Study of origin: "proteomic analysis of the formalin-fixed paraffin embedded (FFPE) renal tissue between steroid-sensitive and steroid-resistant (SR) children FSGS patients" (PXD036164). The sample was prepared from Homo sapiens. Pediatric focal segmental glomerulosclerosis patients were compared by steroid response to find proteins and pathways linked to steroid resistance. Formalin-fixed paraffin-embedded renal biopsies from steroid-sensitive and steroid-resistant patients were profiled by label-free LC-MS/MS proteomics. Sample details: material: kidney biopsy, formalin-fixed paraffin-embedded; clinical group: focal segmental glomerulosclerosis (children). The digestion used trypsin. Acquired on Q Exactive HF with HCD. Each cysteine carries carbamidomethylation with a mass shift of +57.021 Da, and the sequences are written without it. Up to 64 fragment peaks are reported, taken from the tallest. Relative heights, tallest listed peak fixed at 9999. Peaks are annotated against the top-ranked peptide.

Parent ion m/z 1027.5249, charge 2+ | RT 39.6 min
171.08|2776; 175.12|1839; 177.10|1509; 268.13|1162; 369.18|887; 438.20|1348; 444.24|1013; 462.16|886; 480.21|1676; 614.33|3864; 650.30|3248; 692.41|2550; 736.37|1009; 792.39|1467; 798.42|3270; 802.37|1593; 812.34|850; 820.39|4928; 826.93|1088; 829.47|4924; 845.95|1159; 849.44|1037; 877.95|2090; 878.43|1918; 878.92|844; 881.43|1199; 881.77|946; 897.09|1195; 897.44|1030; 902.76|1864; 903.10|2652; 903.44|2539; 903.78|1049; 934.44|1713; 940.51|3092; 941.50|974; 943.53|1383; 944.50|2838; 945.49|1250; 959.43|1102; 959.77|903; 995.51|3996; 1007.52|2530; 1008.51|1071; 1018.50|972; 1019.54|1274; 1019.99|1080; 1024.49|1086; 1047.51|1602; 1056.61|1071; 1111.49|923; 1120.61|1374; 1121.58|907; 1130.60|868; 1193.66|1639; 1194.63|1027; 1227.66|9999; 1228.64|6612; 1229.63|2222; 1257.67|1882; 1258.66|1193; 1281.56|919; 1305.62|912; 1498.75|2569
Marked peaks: y1+ +R 175.12, y6+ 736.37, y7+ +I 849.44, y9+ +SA 1007.52, y10+ +L 1120.61, y11+ +H 1257.67, y16++ 877.95, b9+ 934.44, b10+ +L 1047.51, y8-NH3+ 903.44, y10-CH4SO+ 1056.61, y11-CH4SO+ 1193.66, y14-NH3++ 792.39, y16-CH4SO++ 845.95, precursor-CH4SO++ 995.51, precursor-H2O++ 1018.50
Putative peptide: LADGPDEVHLSAIATM[+15.9949]ELR
How sure: fairly high, 90%
Competing matches: none
Elemental formula: C87H144N24O31S
Monoisotopic mass: 2053.0150 Da
Cleavages seen: 7 of 18
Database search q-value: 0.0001
From protein: Acyl-CoA dehydrogenase family member 11 (ACAD11, Q709F0)
Residues: 752-770
Organism: Homo sapiens
Measured neutral mass: 2053.035 Da
Order taken from the database: L1-D3, G4-V8, S11-A12, A14-L18